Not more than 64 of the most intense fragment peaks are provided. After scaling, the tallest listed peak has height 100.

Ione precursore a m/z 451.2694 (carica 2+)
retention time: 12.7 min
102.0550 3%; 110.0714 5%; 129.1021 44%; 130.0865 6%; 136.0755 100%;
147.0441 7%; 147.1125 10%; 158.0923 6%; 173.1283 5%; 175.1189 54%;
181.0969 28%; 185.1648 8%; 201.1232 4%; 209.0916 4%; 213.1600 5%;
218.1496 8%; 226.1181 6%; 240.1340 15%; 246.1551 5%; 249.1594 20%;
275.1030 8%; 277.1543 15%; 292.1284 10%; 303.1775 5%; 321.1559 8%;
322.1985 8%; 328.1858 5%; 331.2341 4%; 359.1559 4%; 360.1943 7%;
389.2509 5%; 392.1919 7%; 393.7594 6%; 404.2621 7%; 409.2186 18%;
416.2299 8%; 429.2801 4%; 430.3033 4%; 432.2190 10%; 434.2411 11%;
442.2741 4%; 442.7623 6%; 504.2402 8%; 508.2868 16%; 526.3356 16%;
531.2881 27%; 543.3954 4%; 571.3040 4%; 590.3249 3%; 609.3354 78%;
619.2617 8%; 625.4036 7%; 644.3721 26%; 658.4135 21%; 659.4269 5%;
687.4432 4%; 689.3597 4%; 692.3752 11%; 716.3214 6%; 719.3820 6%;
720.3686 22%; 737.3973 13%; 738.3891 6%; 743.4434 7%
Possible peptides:
* DKDLVLAK | 0.90
Modifications: none
Precursor mass error: -4.2 ppm
Peak assignments: 129.1021 is y1-18 | 130.0865 is y1-17 | 147.1125 is y1 | 201.1232 is y2-17 | 218.1496 is y2 | 226.1181 is b2-18 | 277.1543 is b5-18^2+ | 331.2341 is y3 | 359.1559 is b3 | 393.7594 is y7^2+ | 430.3033 is y4 | 442.7623 is precursor-17^2+ | 571.3040 is b5 | 658.4135 is y6
Looks chimeric with: YQTVYAR (2+, m/z 450.73): 175.1189 is y1 | 246.1551 is y2 | 292.1284 is b2 | 409.2186 is y3 | 508.2868 is y4 | 609.3354 is y5 | 737.3973 is y6

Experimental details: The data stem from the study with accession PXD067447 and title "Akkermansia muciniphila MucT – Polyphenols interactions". Biological source: Akkermansia muciniphila ATCC BAA-835. Experimental condition: strain: MucT (ATCC BAA-835); material: cells; medium: basal medium; treatment: vehicle control; time: 12 h. The peptides come from proteins digested with trypsin. The instrument in this experiment was Orbitrap Exploris 480; ions were fragmented by HCD.